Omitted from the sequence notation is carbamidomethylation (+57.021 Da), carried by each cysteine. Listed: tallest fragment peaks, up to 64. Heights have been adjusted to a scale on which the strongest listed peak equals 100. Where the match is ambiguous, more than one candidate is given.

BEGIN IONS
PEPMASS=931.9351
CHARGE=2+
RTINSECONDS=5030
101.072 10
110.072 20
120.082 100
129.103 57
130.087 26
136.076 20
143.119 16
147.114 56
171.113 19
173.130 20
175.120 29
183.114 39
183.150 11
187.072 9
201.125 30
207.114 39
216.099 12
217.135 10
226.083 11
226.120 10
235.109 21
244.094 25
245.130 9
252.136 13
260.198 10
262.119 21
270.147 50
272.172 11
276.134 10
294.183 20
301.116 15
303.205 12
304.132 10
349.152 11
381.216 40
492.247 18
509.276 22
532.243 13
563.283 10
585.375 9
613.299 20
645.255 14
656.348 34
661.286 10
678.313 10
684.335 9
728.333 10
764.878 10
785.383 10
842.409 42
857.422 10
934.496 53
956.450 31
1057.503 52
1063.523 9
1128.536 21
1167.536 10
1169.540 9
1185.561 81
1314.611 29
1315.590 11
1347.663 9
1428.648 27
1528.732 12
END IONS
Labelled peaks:
* 101.072 = imm. Q
* 120.082 = imm. F
* 129.103 = y1-H2O
* 130.087 = y1-NH3
* 147.114 = y1
* 173.130 = a2
* 183.114 = b2-H2O
* 187.072 = EG internal
* 201.125 = b2
* 207.114 = SF-CO internal
* 216.099 = TN internal
* 226.083 = NE-H2O internal
* 235.109 = SF internal
* 244.094 = NE internal
* 262.119 = FN internal
* 270.147 = b3-H2O
* 276.134 = FQ internal
* 294.183 = y2
* 301.116 = NEG internal
* 349.152 = SFN internal
* 381.216 = y3
* 492.247 = y4-NH3
* 509.276 = y4
* 532.243 = b5-NH3
* 656.348 = y5
* 661.286 = b6-NH3
* 678.313 = b6
* 785.383 = y6
* 842.409 = y7
* 956.450 = y8
* 1057.503 = y9
* 1128.536 = y10
* 1185.561 = y11
* 1314.611 = y12
* 1428.648 = y13
Sequence: LSSFNEGATNGEFQSFK (high, 99%)
PTMs: none | Chemical formula: C82H119N21O29 | Calculated mass: 1861.8483 Da | Bonds covered: 14 of 16 | Observed mass: 1861.856 Da

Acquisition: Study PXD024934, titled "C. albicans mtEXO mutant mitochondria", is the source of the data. In terms of species, the sample is from Candida albicans. Isolated mitochondria; filter-aided sample preparation with trypsin digestion on 30 kDa spin filters; LC-MS/MS on an LTQ Orbitrap Elite. Sample details: material: isolated mitochondria; extract: FASP trypsin digest. The peptides result from digestion with trypsin. Instrument: LTQ Orbitrap Elite (fragmentation by HCD).